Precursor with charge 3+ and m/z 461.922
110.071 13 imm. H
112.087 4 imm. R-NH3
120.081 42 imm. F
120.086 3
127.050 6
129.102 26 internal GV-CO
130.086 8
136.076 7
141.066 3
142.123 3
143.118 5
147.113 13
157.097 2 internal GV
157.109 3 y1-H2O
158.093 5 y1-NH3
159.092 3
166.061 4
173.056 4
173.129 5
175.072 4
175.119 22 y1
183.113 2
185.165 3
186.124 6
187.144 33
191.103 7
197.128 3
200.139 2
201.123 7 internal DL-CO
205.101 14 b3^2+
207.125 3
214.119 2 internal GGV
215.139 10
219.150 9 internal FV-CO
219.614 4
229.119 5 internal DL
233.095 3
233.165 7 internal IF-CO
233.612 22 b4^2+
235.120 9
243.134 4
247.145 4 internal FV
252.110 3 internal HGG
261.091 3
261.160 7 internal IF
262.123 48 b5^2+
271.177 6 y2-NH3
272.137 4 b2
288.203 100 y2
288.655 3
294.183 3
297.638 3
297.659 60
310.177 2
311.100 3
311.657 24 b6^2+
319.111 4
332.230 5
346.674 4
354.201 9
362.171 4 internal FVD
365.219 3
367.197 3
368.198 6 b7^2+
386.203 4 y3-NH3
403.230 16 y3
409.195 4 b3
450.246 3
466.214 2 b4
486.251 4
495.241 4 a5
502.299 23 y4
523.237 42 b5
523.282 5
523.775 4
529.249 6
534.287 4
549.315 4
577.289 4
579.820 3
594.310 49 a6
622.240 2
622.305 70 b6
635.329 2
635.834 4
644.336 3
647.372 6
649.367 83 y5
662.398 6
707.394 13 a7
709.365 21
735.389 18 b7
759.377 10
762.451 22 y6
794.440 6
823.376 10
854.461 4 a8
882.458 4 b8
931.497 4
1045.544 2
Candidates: {"RDHGGVIFVDLR": "firm"}
Mods: none
Intensity explained: 67%
Bond coverage: 10 of 11
Organism: Dehalobacter restrictus
Observed mass: 1382.744 Da
Stretches of unproven order: R1-D2

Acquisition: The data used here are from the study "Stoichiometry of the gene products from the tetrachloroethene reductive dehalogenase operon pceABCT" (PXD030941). Organism: Dehalobacter restrictus. Cell-free extracts and soluble and membrane fractions from cultures grown on H2 with tetrachloroethene were analysed by discovery shotgun proteomics. These runs guided peptide selection for a targeted, heavy-peptide quantification. The protease here was trypsin. Mass spectrometer: Orbitrap Exploris 480. Fragmentation method: HCD.